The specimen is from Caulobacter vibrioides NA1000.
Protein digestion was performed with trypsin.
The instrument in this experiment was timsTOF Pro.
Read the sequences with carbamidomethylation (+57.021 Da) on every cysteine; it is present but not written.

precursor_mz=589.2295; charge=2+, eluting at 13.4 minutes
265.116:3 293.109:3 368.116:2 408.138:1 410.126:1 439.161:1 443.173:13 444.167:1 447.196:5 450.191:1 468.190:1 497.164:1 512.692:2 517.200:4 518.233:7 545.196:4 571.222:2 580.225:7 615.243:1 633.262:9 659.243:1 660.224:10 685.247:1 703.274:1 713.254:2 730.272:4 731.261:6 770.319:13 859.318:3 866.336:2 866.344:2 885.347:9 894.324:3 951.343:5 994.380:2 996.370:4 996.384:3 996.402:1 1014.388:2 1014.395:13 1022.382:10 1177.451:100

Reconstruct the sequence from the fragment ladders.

The uncharged mass of the precursor at m/z 589.2295 (2+) is 1176.444 Da.

y series, reading in from the C-terminus, initial value water plus a proton (19.018):
y? 447.196: +428.178 = residues not identified by this step
y? 518.233: +71.037 = A
y? 633.262: +115.029 = D
y? 770.319: +137.057 = H
y? 885.347: +115.028 = D
y? 1014.388: +129.041 = E
MH+ minus the last y ion: 163.06 = Y

b series, reading in from the N-terminus, initial value a proton (1.007):
b2 293.109: +292.102 = maybe E + Y; order not shown
b3 408.138: +115.029 = D
b4 545.196: +137.058 = H
b5 660.224: +115.028 = D
b6 731.261: +71.037 = A
b7 894.324: +163.063 = Y
b8 951.343: +57.019 = G
b9 1022.382: +71.039 = A
Step from the final b ion to the whole peptide (MH+ - H2O): 137.06 = H

The peptide assignment is YEDHDAYGAH, for which the calculated mass is 1176.447 Da.

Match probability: 0.99
What each peak is: a2+ at 265.116; b2+ at 293.109; internal DHD at 368.116; b3+ at 408.138; y8++ at 443.173; y4+ at 447.196; internal EDHD at 497.164; a4+ at 517.200; y5+ at 518.233; b4+ at 545.196; precursor-H2O++ at 580.225; y6-H2O+ at 615.243; y6+ at 633.262; b5+ at 660.224; b6-H2O+ at 713.254; b6+ at 731.261; y7+ at 770.319; y8+ at 885.347; b7+ at 894.324; b8+ at 951.343; a9+ at 994.380; y9-H2O+ at 996.384; y9+ at 1014.388; b9+ at 1022.382; precursor+ at 1177.451